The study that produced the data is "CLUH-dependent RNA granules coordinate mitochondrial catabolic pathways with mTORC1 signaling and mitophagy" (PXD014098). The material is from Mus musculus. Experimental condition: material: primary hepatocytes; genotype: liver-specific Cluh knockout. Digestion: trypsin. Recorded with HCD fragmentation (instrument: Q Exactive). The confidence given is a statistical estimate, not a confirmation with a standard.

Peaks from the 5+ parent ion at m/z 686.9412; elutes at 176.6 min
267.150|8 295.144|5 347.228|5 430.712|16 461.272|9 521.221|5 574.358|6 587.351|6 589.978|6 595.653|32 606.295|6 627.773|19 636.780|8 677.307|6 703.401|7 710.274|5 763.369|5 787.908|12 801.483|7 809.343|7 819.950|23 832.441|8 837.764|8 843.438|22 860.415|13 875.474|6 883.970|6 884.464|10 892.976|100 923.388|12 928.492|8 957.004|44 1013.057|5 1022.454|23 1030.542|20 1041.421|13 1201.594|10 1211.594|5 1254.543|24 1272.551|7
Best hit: NVVGDHADDVYSVFGAPILREGASEEEINLSK
Conf.: 90%
Mods: none | Molecular formula: C149H232N40O53 | Theoretical neutral mass: 3429.6688 Da | Precursor mass error: +0.2 ppm | Bonds covered: 13 of 31 | Neutral mass: 3429.670 Da | Order not shown by the fragments: N1-D9, Y11-S12, P17-I18, L19-E25, L30-K32
Ion assignments:
267.150|8[unassigned] 295.144|5[unassigned] 347.228|5[y3] 430.712|16[unassigned] 461.272|9[y4] 521.221|5[unassigned] 574.358|6[y5] 587.351|6[unassigned] 589.978|6[unassigned] 595.653|32[y16(3+)] 606.295|6[unassigned] 627.773|19[b12-H2O(2+)] 636.780|8[b12(2+)] 677.307|6[b13-H2O(2+)] 703.401|7[y6] 710.274|5[unassigned] 763.369|5[unassigned] 787.908|12[y14(2+)] 801.483|7[unassigned] 809.343|7[unassigned] 819.950|23[unassigned] 832.441|8[y7] 837.764|8[unassigned] 843.438|22[unassigned] 860.415|13[unassigned] 875.474|6[unassigned] 883.970|6[y16-H2O(2+)] 884.464|10[y16-NH3(2+)] 892.976|100[y16(2+)] 923.388|12[b9] 928.492|8[y17(2+)] 957.004|44[y18(2+)] 1013.057|5[unassigned] 1022.454|23[b10] 1030.542|20[y19(2+)] 1041.421|13[unassigned] 1201.594|10[unassigned] 1211.594|5[unassigned] 1254.543|24[b12-H2O] 1272.551|7[b12]